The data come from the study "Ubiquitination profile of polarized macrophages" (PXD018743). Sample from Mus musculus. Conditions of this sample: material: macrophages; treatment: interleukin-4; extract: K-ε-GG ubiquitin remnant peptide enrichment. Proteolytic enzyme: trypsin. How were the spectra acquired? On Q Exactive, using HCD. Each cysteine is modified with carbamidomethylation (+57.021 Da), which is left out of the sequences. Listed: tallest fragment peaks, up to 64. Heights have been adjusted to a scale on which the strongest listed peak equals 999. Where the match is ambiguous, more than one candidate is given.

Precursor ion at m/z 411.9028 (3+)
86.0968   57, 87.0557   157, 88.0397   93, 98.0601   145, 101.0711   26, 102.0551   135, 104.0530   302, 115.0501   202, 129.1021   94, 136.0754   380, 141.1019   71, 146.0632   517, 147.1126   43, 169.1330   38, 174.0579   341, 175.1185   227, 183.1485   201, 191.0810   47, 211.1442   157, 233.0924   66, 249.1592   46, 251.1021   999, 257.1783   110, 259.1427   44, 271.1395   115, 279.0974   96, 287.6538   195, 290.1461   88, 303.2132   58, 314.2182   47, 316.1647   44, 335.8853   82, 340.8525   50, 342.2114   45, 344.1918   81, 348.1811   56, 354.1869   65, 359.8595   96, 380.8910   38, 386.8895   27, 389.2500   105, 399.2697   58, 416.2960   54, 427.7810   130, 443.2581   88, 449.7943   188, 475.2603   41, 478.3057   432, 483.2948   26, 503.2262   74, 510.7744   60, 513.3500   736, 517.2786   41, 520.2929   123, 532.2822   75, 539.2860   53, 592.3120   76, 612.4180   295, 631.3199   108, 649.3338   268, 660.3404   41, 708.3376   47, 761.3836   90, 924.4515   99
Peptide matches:
1. DYTK[+114.0429]VPIKR (99%)
Mods: a diglycine remnant of ubiquitin on K4
Monoisotopic mass: 1232.6877 Da
Mass error: -0.9 ppm
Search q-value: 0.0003
From protein: Melanoma-associated antigen D1 (Maged1, Q9QYH6)
Residues: 483-491
Taxon: Mus musculus
Residues the ladder does not order: D1-Y2
Assigned peaks:
86.0968   57 = immonium L/I, 87.0557   157 = n/a, 88.0397   93 = a1, 98.0601   145 = n/a, 101.0711   26 = n/a, 102.0551   135 = n/a, 104.0530   302 = n/a, 115.0501   202 = n/a, 129.1021   94 = n/a, 136.0754   380 = immonium Y, 141.1019   71 = n/a, 146.0632   517 = n/a, 147.1126   43 = n/a, 169.1330   38 = n/a, 174.0579   341 = n/a, 175.1185   227 = y1, 183.1485   201 = internal PI-CO, 191.0810   47 = n/a, 211.1442   157 = internal PI, 233.0924   66 = n/a, 249.1592   46 = n/a, 251.1021   999 = a2, 257.1783   110 = y4^2, 259.1427   44 = n/a, 271.1395   115 = n/a, 279.0974   96 = b2, 287.6538   195 = n/a, 290.1461   88 = n/a, 303.2132   58 = y2, 314.2182   47 = internal K[+114.0429]V-CO, 316.1647   44 = n/a, 335.8853   82 = n/a, 340.8525   50 = n/a, 342.2114   45 = internal K[+114.0429]V, 344.1918   81 = internal TK[+114.0429], 348.1811   56 = n/a, 354.1869   65 = n/a, 359.8595   96 = n/a, 380.8910   38 = n/a, 386.8895   27 = n/a, 389.2500   105 = n/a, 399.2697   58 = y3-NH3, 416.2960   54 = y3, 427.7810   130 = y6^2, 443.2581   88 = internal TK[+114.0429]V, 449.7943   188 = n/a, 475.2603   41 = n/a, 478.3057   432 = y7^2, 483.2948   26 = n/a, 503.2262   74 = n/a, 510.7744   60 = n/a, 513.3500   736 = y4, 517.2786   41 = n/a, 520.2929   123 = n/a, 532.2822   75 = n/a, 539.2860   53 = n/a, 592.3120   76 = n/a, 612.4180   295 = y5, 631.3199   108 = n/a, 649.3338   268 = n/a, 660.3404   41 = n/a, 708.3376   47 = n/a, 761.3836   90 = n/a, 924.4515   99 = n/a